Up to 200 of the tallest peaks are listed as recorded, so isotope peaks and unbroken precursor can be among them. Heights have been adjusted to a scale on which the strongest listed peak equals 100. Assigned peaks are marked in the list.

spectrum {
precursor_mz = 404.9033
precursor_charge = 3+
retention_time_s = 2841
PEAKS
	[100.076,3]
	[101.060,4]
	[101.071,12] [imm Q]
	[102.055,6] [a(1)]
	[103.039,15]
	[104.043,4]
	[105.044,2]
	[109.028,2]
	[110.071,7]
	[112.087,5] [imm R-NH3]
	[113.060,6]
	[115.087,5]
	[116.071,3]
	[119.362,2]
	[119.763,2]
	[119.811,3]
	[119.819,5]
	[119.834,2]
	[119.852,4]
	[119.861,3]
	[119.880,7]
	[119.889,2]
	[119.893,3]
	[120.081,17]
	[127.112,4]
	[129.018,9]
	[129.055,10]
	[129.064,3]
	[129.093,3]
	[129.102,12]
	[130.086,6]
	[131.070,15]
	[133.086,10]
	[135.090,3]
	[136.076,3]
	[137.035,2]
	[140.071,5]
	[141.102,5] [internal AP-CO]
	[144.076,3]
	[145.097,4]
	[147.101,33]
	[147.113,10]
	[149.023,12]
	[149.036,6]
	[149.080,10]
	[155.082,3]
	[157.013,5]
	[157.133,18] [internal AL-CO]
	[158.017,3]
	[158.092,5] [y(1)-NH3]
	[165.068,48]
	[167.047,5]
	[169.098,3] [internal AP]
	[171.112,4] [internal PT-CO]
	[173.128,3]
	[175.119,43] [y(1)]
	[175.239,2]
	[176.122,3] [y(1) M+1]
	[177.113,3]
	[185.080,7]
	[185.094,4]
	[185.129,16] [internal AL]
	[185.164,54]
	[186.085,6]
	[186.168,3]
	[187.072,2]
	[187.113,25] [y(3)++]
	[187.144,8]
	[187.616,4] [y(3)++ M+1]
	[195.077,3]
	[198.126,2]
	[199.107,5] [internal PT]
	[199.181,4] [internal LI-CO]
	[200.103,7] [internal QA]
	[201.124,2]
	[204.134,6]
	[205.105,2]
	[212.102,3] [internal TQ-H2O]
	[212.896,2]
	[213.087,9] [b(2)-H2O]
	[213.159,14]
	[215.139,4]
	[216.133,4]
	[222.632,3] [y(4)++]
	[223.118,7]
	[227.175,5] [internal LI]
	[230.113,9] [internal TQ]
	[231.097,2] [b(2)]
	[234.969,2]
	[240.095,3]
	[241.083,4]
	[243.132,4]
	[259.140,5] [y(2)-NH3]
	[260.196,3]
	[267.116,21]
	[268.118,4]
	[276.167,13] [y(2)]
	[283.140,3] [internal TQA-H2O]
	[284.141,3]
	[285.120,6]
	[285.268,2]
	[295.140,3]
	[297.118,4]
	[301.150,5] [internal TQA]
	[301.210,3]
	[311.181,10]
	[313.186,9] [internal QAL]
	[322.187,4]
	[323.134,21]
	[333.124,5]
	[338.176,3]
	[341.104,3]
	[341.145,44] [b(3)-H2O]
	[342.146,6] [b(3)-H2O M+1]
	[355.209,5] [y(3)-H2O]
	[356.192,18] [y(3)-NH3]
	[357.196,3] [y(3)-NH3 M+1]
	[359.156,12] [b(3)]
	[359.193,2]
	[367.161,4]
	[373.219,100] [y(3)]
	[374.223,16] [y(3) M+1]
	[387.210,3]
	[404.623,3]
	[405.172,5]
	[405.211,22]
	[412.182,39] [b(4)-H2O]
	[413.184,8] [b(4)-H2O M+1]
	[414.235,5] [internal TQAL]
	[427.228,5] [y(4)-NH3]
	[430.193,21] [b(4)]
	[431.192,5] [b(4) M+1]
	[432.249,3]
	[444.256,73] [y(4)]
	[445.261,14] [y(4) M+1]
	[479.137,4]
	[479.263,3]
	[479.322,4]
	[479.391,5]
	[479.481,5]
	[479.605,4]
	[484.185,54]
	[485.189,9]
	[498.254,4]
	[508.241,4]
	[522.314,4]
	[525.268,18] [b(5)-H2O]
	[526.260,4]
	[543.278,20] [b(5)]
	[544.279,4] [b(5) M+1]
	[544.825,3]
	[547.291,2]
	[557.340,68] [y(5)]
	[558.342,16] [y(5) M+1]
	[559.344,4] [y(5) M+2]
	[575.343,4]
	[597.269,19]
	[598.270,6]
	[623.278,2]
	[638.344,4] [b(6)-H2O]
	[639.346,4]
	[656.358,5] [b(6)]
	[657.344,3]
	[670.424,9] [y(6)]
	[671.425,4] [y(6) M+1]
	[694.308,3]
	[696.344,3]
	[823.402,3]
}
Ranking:
1. ETQALILAPTR	0.99
Modified residues: none; Chemical formula: C53H93N15O17; Theoretical neutral mass: 1211.6874 Da; Bond coverage: 9 of 10; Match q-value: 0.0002; Source protein: Eukaryotic initiation factor 4A-III (EIF4A3, P38919); Residues: 106-116; Precursor neutral mass: 1211.688 Da; Order not shown by the fragments: E1-T2

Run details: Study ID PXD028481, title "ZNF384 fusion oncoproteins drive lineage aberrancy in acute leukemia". Origin (species): Homo sapiens. Sample conditions: extract: RIME chromatin immunoprecipitation. Proteolysis: trypsin. The instrument in this experiment was Q Exactive; ions were fragmented by HCD.